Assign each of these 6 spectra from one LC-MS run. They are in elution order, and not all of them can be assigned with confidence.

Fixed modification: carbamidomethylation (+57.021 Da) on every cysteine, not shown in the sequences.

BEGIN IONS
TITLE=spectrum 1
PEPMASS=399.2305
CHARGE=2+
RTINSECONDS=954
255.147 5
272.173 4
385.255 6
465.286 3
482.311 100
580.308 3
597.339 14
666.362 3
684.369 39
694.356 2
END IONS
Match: LSDPLPR
Confidence: highly likely, 90%
Runners-up: nothing close
Molecular formula: C35H60N10O11 | Calculated mass: 796.4443 Da | Explained intensity: 99% | Backbone bonds with an ion: 5 of 6 | Order taken from the database: P6-R7
Ion assignments: 482.31: y4; 684.37: y6; 597.34: y5; 385.26: y3; 255.15: y2-NH3; 272.17: y2; 580.31: y5-NH3; 465.29: y4-NH3; 666.36: y6-H2O

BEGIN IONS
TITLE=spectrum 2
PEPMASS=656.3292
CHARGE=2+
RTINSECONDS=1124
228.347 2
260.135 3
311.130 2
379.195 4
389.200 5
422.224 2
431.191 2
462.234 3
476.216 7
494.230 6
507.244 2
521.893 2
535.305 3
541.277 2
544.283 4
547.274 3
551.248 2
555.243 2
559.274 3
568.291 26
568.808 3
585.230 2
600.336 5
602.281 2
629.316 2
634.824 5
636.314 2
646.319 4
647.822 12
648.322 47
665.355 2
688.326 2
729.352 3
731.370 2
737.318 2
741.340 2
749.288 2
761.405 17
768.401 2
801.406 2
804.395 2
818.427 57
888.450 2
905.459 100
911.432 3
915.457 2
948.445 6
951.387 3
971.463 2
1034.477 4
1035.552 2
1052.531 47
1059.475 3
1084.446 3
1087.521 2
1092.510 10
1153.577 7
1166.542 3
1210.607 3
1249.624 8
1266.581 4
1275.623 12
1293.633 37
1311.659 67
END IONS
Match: unidentified

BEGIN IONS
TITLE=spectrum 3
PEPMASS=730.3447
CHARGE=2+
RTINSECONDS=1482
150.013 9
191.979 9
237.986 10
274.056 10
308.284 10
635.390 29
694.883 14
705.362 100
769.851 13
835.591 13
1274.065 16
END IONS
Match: unassigned

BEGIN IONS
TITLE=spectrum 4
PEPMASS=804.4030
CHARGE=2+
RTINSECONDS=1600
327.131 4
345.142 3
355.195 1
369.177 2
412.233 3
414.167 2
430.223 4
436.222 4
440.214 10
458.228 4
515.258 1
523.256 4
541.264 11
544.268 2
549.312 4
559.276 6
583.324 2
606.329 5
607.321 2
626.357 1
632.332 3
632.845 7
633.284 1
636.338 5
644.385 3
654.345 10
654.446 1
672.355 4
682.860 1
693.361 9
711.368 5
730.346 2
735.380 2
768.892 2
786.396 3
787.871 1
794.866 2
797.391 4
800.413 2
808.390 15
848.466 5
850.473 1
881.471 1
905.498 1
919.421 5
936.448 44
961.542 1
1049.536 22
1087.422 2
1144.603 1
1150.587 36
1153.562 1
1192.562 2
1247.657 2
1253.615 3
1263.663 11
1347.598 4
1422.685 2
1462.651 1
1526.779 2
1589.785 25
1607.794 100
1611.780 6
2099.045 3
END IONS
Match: ETKEALENMNSTLK
Confidence: about even, 50%
Runners-up: nothing close
Ion assignments: 1607.79: precursor; 936.45: y8; 1049.54: y9; 541.26: b5-H2O; 654.35: b6-H2O; 693.36: y6; 559.28: b5; 919.42: y8-NH3; 672.36: b6; 458.23: b8++

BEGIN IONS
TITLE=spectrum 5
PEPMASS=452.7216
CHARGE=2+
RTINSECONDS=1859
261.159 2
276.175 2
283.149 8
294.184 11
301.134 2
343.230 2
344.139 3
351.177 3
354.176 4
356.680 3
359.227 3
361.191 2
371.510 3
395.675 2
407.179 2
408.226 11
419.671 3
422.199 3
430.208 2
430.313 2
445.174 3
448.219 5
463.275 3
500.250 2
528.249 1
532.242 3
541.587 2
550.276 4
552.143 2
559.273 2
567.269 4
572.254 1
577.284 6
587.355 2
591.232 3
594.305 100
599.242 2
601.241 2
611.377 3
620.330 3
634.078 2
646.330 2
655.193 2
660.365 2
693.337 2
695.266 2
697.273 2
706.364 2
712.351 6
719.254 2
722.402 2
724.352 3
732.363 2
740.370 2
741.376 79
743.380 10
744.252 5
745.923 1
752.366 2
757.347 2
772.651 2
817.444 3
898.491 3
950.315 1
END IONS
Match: unassigned

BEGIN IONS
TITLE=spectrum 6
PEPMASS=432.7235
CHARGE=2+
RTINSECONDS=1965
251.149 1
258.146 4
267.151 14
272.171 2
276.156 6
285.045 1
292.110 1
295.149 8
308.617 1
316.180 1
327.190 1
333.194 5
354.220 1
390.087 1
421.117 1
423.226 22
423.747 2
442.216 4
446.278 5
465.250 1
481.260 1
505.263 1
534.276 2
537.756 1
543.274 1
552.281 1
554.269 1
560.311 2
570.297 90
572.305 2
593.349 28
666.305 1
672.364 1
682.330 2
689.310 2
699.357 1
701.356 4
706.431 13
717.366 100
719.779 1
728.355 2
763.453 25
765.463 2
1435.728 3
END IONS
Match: no confident match

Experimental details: The proteins were cleaved with trypsin. Instrument: timsTOF Pro.